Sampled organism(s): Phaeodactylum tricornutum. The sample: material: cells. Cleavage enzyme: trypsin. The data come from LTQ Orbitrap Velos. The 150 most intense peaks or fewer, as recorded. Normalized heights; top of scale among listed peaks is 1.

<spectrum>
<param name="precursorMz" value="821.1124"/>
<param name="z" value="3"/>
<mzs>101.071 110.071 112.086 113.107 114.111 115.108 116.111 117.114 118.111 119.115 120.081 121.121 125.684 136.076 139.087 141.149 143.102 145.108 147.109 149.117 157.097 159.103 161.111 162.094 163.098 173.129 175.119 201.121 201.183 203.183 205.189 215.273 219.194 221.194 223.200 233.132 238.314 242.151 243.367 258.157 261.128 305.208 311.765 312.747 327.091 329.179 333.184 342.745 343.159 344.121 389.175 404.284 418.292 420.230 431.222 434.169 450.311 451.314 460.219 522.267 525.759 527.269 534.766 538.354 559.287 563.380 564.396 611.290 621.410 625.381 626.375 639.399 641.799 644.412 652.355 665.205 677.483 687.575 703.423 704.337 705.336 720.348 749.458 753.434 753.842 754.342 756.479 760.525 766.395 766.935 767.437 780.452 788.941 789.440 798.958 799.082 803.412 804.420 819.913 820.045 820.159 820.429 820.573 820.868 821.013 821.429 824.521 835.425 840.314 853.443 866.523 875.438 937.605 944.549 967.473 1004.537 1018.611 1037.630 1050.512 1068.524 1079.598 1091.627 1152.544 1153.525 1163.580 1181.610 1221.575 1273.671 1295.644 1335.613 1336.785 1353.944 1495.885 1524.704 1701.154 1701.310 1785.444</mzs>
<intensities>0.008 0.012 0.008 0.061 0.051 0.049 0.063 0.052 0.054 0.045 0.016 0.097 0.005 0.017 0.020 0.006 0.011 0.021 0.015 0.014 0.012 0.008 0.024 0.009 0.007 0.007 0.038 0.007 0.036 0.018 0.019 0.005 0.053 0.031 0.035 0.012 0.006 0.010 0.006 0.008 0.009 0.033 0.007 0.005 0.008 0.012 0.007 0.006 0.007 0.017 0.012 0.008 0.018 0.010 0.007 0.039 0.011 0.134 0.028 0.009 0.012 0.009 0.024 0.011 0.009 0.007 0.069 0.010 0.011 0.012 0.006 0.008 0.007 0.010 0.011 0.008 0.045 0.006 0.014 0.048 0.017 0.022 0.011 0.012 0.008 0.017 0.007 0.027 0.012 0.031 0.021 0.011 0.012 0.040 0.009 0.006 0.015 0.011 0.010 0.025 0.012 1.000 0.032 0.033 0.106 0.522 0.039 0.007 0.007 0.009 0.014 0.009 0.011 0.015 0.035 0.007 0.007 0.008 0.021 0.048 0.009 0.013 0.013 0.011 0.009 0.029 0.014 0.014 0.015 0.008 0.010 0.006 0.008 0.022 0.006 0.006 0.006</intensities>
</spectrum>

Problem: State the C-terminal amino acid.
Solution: Residue: lysine (K).

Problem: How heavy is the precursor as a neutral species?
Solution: 2460.315 Da. Working: subtract the proton mass 1.00728 from the m/z, then multiply by 3.

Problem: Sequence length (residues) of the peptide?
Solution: 16 residues long.

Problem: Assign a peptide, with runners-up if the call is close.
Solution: (+304.21)-PSYNSNTLNNDIM(+15.99)LIK(+304.21)
Match confidence: secure

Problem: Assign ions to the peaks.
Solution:
mz,ion
113.107,tag reporter
114.111,tag reporter
115.108,tag reporter
116.111,tag reporter
117.114,tag reporter
118.111,tag reporter
119.115,tag reporter
121.121,tag reporter
136.076,imm(Y)
329.179,internal-NTL
343.159,internal-NDI
344.121,internal-NND
451.314,y(1)
564.396,y(2)
652.355,b(3)
677.483,y(3)
766.395,b(4)
824.521,y(4)
835.425,b(5)-H2O
853.443,b(5)
937.605,y(5)
967.473,b(6)
1050.512,b(7)-H2O
1068.524,b(7)
1163.580,b(8)-H2O
1181.610,b(8)
1295.644,b(9)
1524.704,b(11)

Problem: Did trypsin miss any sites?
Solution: Zero missed sites.